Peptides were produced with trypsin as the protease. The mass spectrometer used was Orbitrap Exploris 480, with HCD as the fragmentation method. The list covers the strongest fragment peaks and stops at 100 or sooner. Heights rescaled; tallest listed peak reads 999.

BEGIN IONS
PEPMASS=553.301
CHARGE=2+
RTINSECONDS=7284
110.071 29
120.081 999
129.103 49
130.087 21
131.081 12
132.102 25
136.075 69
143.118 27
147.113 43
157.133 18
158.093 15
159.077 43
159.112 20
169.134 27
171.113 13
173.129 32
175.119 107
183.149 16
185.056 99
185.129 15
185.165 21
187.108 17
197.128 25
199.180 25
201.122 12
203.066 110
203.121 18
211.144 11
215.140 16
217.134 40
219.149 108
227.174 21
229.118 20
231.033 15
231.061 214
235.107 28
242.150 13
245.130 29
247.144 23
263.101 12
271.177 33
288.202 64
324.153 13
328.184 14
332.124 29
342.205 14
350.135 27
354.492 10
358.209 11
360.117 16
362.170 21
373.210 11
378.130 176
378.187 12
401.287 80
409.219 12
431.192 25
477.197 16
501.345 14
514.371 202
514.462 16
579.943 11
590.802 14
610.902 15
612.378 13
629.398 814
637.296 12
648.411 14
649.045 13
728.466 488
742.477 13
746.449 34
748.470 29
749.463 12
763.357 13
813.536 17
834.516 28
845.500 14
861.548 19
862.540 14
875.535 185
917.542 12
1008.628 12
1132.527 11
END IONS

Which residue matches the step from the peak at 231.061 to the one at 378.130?
The interval measures 147.069 and matches phenylalanine (F), residue mass 147.068.

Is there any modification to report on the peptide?
No modifications to list.

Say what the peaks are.
- y1+ +R, 175.119
- y2+ +L, 288.202
- y3+ +L, 401.287
- y4+ +L, 514.371
- y5+ +D, 629.398
- y6+ +V, 728.466
- y7+ +F, 875.535
- b2+ +DD, 231.061
- b3+ +F, 378.130
- b4+ +V, 477.197
- y1-NH3+, 158.093
- y2-NH3+, 271.177
- b3-H2O+, 360.117
- a2+, 203.066
- a3+, 350.135
- LL-CO internal, 199.180
- DL-CO internal, 201.122
- FV-CO internal, 219.149
- LL internal, 227.174
- DL internal, 229.118
- DF-CO internal, 235.107
- FV internal, 247.144
- DF internal, 263.101
- VDL internal, 328.184
- DLL internal, 342.205
- DFV internal, 362.170
- F immonium, 120.081

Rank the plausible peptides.
DDFVDLLLR - 0.99

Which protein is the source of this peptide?
Protein phosphatase 6, regulatory subunit 1 (Ppp6r1, A0ABK0LTU6), residues 174 to 182.

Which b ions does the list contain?
b2, b3 and b4.

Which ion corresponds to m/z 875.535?
The peak at m/z 875.535 is the ion y7+, which here means the last 7 residues (FVDLLLR), charge 1+.

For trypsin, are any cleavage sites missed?
No site was missed.